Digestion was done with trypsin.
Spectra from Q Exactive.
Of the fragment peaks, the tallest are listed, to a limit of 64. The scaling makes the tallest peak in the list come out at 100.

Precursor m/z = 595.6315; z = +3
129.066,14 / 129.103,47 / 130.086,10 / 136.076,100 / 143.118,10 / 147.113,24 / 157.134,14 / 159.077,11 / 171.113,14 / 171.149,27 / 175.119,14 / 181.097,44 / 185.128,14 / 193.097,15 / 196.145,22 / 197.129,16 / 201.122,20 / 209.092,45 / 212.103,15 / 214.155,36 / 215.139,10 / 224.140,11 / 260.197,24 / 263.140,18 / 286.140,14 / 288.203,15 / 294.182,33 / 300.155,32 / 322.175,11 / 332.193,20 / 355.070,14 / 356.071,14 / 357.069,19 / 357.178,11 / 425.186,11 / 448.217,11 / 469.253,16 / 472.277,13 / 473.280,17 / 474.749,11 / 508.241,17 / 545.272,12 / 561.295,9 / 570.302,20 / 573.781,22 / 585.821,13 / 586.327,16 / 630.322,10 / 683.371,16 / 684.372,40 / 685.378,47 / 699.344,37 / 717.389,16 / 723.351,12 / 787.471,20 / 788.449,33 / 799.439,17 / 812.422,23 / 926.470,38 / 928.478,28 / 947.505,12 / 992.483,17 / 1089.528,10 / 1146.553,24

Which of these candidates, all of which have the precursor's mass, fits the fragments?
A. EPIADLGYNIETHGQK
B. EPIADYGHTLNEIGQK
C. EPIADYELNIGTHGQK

A fits best. Count of matched b and y ions: 13 for A, 4 for B and 6 for C.

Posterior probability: 99%
Annotation:
y1-H2O+: 129.103
y1-NH3+: 130.086
imm Y: 136.076
y1+: 147.113
b2-H2O+: 209.092
internal DLG: 286.140
internal IAD: 300.155
b3-H2O+: 322.175
y3+: 332.193
internal NIE: 357.178
internal LGYN: 448.217
y4+: 469.253
b5-H2O+: 508.241
y9++: 545.272
y5+: 570.302
y10++: 573.781
y11++: 630.322
y6+: 699.344
y13++: 723.351
y7+: 812.422
y8+: 926.470
y9+: 1089.528
y10+: 1146.553